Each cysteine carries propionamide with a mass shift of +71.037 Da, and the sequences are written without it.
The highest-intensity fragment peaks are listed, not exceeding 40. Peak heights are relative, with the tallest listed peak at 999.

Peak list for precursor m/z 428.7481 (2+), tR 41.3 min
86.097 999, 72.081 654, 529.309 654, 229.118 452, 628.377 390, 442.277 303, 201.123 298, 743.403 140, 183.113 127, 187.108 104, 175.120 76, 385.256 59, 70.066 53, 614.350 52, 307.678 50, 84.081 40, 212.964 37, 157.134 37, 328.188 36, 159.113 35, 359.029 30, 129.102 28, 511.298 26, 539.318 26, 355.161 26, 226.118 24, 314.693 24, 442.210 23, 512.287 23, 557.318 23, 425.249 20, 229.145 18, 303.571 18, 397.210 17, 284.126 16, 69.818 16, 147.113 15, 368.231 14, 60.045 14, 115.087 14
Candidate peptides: {"LDVSGPLR": "99%"}
Theoretical neutral mass: 855.4814 Da; Bond coverage: 6 of 7; Order not fixed by the main ion series: P6-L7
Peaks accounted for: y1 (175.12), y3 (385.26), y4 (442.28), y5 (529.31), y6 (628.38), y6++ (314.69), y7 (743.40), b2 (229.12), b3 (328.19), y3-NH3 (368.23), y4-NH3 (425.25), y5-H2O (511.30), y5-NH3 (512.29), b4-H2O (397.21), a2 (201.12), internal VS-CO (159.11), internal VS (187.11), immonium S (60.05), immonium P (70.07), immonium V (72.08), immonium L/I (86.10)

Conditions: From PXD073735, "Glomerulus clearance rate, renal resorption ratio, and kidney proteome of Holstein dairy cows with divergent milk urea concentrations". The sample is from Bos taurus. Proteins were subjected to digestion with trypsin. Analysis was carried out on Q Exactive HF.